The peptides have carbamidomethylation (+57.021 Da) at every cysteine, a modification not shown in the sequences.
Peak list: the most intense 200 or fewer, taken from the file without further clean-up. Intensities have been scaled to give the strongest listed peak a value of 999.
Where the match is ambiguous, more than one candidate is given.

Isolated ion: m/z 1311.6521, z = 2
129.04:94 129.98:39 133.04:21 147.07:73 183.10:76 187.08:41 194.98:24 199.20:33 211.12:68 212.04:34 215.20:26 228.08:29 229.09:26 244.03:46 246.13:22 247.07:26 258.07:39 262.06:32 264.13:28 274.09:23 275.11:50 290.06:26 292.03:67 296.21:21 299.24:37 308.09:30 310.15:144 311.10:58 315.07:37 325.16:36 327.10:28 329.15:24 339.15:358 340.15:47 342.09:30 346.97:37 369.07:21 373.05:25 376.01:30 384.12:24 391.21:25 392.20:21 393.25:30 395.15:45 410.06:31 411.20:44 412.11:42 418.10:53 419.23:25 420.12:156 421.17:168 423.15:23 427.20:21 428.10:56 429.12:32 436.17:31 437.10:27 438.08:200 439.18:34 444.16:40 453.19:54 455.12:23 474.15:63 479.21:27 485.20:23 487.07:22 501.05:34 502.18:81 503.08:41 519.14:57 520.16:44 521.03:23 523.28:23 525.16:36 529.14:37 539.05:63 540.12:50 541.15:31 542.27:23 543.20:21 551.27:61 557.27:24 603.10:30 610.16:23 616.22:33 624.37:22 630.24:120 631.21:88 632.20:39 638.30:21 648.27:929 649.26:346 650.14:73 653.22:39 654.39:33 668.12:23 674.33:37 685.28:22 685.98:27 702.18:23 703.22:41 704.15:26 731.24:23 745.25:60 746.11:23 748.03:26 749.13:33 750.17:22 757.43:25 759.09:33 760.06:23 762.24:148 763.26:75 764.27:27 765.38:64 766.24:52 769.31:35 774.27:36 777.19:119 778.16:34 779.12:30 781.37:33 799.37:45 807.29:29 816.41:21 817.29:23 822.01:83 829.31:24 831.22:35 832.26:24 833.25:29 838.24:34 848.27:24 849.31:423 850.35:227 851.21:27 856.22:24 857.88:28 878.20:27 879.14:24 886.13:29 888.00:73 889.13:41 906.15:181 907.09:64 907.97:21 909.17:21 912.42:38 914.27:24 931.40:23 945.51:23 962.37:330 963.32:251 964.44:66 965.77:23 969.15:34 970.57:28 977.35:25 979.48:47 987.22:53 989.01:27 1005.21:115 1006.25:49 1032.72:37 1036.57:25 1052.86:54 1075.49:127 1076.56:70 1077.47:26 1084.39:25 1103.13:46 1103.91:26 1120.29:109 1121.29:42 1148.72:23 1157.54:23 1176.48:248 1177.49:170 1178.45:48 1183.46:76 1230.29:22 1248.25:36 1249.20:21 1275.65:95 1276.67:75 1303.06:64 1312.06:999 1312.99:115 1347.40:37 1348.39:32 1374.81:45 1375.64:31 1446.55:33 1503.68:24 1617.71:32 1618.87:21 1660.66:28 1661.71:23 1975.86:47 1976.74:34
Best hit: AGECTEEEVDKVVTIISNPLQYK (near certain)
PTMs: only the fixed ones; Formula: C113H184N28O41S; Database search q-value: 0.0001; Precursor neutral mass: 2621.290 Da; Stretches of unproven order: A1-G2, K11-V12
Explained peaks: b2 at 129.04; y1 at 147.07; b3 at 258.07; y2-H2O at 292.03; y2 at 310.15; b4 at 418.10; y3-H2O at 420.12; y3-NH3 at 421.17; y3 at 438.08; y3 iso1 at 439.18; b5-H2O at 501.05; b5 at 519.14; y4 at 551.27; y5-H2O at 630.24; y5 at 648.27; y5 iso1 at 649.26; y6-NH3 at 745.25; y6-NH3 iso1 at 746.11; a7 at 749.13; b7-H2O at 759.09; y6 at 762.24; y6 iso1 at 763.26; b7 at 777.19; b7 iso1 at 778.16; b15-H2O++ at 822.01; y7 at 849.31; y7 iso1 at 850.35; a8 at 878.20; b8 at 906.15; b8 iso1 at 907.09; y8 at 962.37; y8 iso1 at 963.32; a9 at 977.35; b9-H2O at 987.22; b9 at 1005.21; b9 iso1 at 1006.25; y9 at 1075.49; y9 iso1 at 1076.56; b10 at 1120.29; b10 iso1 at 1121.29; y10 at 1176.48; y10 iso1 at 1177.49; y20++ at 1183.46; y11 at 1275.65; y11 iso1 at 1276.67; b12 at 1347.40; b12 iso1 at 1348.39; b13 at 1446.55; y14 at 1617.71; y14 iso1 at 1618.87; b15 at 1660.66; b15 iso1 at 1661.71

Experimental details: The study covers Drosophila melanogaster and Homo sapiens. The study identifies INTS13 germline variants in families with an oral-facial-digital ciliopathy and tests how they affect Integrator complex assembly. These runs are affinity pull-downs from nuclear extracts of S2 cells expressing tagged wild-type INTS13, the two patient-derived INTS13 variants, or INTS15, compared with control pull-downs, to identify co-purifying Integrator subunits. Experimental condition: strain: S2. The sample was digested using trypsin. Instrument: Orbitrap Fusion. Fragment m/z values are accurate only to about 0.5.